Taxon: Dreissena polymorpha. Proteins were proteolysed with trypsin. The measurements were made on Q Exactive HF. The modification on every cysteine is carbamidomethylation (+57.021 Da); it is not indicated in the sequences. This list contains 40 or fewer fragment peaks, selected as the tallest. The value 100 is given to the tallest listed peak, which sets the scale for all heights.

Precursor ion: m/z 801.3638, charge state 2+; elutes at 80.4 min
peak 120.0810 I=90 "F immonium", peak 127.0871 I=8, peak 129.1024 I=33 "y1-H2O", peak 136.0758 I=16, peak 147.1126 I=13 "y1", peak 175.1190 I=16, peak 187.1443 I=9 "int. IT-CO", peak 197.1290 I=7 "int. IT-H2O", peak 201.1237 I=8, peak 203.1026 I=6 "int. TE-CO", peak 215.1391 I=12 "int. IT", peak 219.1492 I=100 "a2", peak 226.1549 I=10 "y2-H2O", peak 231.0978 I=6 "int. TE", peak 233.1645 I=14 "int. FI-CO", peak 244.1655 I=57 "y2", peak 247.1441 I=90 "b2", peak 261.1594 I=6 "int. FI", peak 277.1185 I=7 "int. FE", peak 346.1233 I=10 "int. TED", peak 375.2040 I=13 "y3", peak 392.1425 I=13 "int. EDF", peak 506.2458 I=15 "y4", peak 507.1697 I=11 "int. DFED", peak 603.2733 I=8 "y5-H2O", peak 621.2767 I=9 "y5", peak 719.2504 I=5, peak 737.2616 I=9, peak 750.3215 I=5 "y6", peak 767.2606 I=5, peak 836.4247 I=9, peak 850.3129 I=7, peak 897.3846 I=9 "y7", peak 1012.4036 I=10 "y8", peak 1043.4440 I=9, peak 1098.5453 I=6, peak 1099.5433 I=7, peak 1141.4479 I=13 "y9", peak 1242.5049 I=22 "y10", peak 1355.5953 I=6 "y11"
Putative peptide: VFITEDFEDMMPK [99%]
Mods: none | Matched intensity: 85% | Backbone bonds with an ion: 11 of 12 | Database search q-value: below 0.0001 | Measured neutral mass: 1600.713 Da